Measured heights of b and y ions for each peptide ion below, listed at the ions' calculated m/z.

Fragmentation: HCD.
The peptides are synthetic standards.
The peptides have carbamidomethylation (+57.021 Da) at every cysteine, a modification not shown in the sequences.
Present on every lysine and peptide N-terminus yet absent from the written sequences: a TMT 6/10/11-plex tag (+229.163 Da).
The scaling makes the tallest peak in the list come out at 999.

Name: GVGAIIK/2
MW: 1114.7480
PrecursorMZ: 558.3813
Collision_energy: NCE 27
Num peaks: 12
287.192 390 b_1
376.276 999 y_1
386.260 989 b_2
443.282 290 b_3
489.360 759 y_2
514.319 569 b_4
602.444 539 y_3
627.403 979 b_5
673.481 160 y_4
730.502 879 y_5
740.487 639 b_6
829.571 280 y_6

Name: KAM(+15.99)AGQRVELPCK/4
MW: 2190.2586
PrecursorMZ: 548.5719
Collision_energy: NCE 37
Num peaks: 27
294.218 118 b_1²⁺
317.183 294 y_3²⁺
329.736 103 b_2²⁺
373.725 29 y_4²⁺
376.276 176 y_1
403.254 59 b_3²⁺
406.578 73 b_7³⁺
438.772 29 b_4²⁺
467.283 44 b_5²⁺
482.615 191 b_9³⁺
520.310 118 b_10³⁺
531.312 88 b_6²⁺
536.306 220 y_2
552.660 15 b_11³⁺
606.004 15 b_12³⁺
609.363 15 b_7²⁺
629.861 29 y_8²⁺
633.359 999 y_3
693.890 411 y_10²⁺
723.419 88 b_9²⁺
746.443 191 y_4
767.408 29 y_11²⁺
779.961 44 b_10²⁺
802.926 44 y_12²⁺
875.486 59 y_5
908.502 176 b_12²⁺
974.554 59 y_6

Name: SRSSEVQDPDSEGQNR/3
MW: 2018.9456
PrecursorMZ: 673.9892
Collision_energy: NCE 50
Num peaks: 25
175.119 739 y_1
237.155 220 b_2²⁺
280.671 80 b_3²⁺
289.162 130 y_2
317.202 140 b_1
324.187 130 b_4²⁺
388.709 769 b_5²⁺
403.175 20 y_7²⁺
417.220 50 y_3
438.243 100 b_6²⁺
473.303 70 b_2
474.242 719 y_4
502.272 190 b_7²⁺
559.786 569 b_8²⁺
603.284 110 y_5
647.367 80 b_4
665.825 80 b_10²⁺
690.317 999 y_6
709.341 20 b_11²⁺
776.410 490 b_5
805.344 260 y_7
875.478 130 b_6
902.396 629 y_8
1003.537 50 b_7
1118.564 160 b_8

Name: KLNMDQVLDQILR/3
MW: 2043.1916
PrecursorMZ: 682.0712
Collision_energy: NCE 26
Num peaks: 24
175.119 180 y_1
288.203 40 y_2
294.218 30 b_1²⁺
350.760 40 b_2²⁺
401.287 10 y_3
407.781 100 b_3²⁺
473.301 110 b_4²⁺
529.346 480 y_4
530.815 899 b_5²⁺
587.428 10 b_1
594.844 220 b_6²⁺
644.373 380 y_5
700.920 140 b_8²⁺
757.457 140 y_6
758.434 999 b_9²⁺
822.463 190 b_10²⁺
856.525 60 y_7
879.005 160 b_11²⁺
935.547 130 b_12²⁺
984.584 240 y_8
1060.623 10 b_5
1099.611 40 y_9
1230.651 30 y_10
1344.694 20 y_11

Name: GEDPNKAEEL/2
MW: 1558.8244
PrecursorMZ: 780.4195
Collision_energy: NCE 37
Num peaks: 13
287.192 40 b_1
416.234 120 b_2
531.261 999 b_3
550.311 110 b_6²⁺
585.830 90 b_7²⁺
650.351 160 b_8²⁺
714.872 140 b_9²⁺
742.357 30 b_5
818.482 30 y_5
932.525 10 y_6
1029.578 320 y_7
1144.605 30 y_8
1273.647 10 y_9